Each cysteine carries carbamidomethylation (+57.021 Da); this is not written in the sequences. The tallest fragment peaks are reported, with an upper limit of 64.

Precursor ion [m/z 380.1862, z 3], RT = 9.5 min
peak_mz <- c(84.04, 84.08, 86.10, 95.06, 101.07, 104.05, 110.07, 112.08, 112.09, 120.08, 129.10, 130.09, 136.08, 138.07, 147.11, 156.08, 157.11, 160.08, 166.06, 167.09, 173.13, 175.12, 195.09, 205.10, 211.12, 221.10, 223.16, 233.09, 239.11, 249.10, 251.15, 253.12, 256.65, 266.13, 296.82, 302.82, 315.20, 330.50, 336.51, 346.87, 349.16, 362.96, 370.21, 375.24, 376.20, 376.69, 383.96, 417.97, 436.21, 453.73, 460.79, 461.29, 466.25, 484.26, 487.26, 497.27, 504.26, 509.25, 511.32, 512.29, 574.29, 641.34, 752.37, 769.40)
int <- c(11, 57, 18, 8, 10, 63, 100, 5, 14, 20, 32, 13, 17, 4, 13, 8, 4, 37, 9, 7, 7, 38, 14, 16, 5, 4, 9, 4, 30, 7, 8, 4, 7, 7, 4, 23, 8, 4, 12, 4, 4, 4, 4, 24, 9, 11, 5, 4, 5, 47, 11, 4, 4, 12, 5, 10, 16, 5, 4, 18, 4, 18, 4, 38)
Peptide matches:
- MTHQEHSIR (0.99)
PTMs: none; Formula: C46H75N17O15S; Monoisotopic mass: 1137.5349 Da; Precursor error: +1.6 ppm; Cleavages seen: 7 of 8; From protein: Lysine-specific demethylase 9 (RSBN1, Q5VWQ0); Precursor neutral mass: 1137.537 Da
Labelled peaks: H immonium (110.07), M immonium (104.05), y7^2 (453.73), y1 (175.12), y6 (769.40), int TH (239.11), y3 (375.24), y7^3 (302.82), L/I immonium (86.10), y5 (641.34), y4 (512.29), a2 (205.10), y8^2 (504.26), R-17 immonium (112.09), y8^3 (336.51), E-18 immonium (84.04), y6-17^2 (376.69), Q immonium (101.07), y6-18^2 (376.20), y4^2 (256.65), int HQ (266.13), int TH-28 (211.12), int TH-18 (221.10), b2 (233.09), y6-17 (752.37), y1-18 (157.11)

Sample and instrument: The sample originates from Homo sapiens. Recorded for this sample: material: peripheral blood mononuclear cell nuclear extract; treatment: none (nuclear proteome); extract: nuclear extract, FASP digest; method: label-free, SAX fractionation; fraction: SAX pH 11. MS2 fragmentation method: HCD.